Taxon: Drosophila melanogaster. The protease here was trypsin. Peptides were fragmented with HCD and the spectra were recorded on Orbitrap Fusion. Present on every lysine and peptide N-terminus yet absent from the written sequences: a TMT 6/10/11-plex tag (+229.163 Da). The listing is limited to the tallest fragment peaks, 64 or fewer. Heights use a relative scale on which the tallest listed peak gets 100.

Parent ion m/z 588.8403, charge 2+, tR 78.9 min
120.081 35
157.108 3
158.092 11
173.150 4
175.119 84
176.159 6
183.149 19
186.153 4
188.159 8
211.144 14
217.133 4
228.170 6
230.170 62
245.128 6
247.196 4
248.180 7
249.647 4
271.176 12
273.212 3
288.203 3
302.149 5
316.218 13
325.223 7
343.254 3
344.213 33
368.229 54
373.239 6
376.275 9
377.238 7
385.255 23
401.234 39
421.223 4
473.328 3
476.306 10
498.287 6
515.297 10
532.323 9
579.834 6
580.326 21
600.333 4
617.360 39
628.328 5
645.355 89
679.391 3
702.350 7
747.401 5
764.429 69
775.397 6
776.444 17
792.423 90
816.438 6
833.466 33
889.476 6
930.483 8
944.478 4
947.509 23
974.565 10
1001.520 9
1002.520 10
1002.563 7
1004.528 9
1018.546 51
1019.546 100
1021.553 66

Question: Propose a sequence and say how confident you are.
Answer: NGPFFPLR 0.99

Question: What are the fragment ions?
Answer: imm F at 120.081 | y1-H2O at 157.108 | y1-NH3 at 158.092 | y1 at 175.119 | internal PL-CO at 183.149 | internal PL at 211.144 | internal PF-CO at 217.133 | cleaved tag at 230.170 | internal PF at 245.128 | y2-NH3 at 271.176 | y2 at 288.203 | internal GPF at 302.149 | a1 at 316.218 | b1 at 344.213 | y3-NH3 at 368.229 | a2 at 373.239 | y3 at 385.255 | b2 at 401.234 | b3 at 498.287 | y4-NH3 at 515.297 | y4 at 532.323 | p-H2O(2+) at 579.834 | p-NH3(2+) at 580.326 | a4 at 617.360 | b4-NH3 at 628.328 | b4 at 645.355 | y5 at 679.391 | a5 at 764.429 | b5-NH3 at 775.397 | y6 at 776.444 | b5 at 792.423 | y7-NH3 at 816.438 | y7 at 833.466 | b6 at 889.476 | a7 at 974.565 | b7 at 1002.563